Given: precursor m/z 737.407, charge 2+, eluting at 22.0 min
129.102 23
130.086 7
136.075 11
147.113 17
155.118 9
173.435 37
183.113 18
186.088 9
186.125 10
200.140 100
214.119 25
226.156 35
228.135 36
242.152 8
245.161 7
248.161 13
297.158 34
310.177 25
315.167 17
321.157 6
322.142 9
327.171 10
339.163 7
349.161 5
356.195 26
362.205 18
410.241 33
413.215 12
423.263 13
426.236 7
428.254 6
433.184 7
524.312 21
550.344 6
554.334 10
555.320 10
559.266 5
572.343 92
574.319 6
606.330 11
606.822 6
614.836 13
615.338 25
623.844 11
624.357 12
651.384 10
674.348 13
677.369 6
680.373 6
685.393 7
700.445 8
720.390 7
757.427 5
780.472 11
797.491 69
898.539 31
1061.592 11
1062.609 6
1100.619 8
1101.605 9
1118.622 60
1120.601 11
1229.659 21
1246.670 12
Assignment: NLQGYTPKPINTK (99%)
PTMs: none; Elemental formula: C66H108N18O20; Calculated monoisotopic mass: 1472.7987 Da; Cleavages seen: 9 of 12; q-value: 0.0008; Order taken from the database: N1-L2, P7-K8, P9-I10
Interpreted peaks: a2 at 200.140, y5 at 572.343, y7 at 797.491, y10 at 1118.622, b2 at 228.135, int. PK at 226.156, y8 at 898.539, b3 at 356.195, y11-NH3++ at 615.338, y1-H2O at 129.102, y11-NH3 at 1229.659, y3 at 362.205, y1 at 147.113, y2 at 248.161, y11-H2O++ at 614.836, b4 at 413.215, y11 at 1246.670, y11++ at 623.844, y9 at 1061.592, imm(Y) at 136.075, int. PKPINT at 651.384, y5-H2O at 554.334, y5-NH3 at 555.320, int. GYT at 322.142, int. QG at 186.088, y10-NH3 at 1101.605, y10-H2O at 1100.619, int. LQ at 242.152, b3-NH3 at 339.163, y1-NH3 at 130.086, int. PINT at 426.236

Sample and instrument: organism=Fusobacterium nucleatum subsp. nucleatum ATCC 23726. The sample: strain: ATCC 23726. enzyme=trypsin. MS instrument: Orbitrap Fusion | fragmentation: HCD.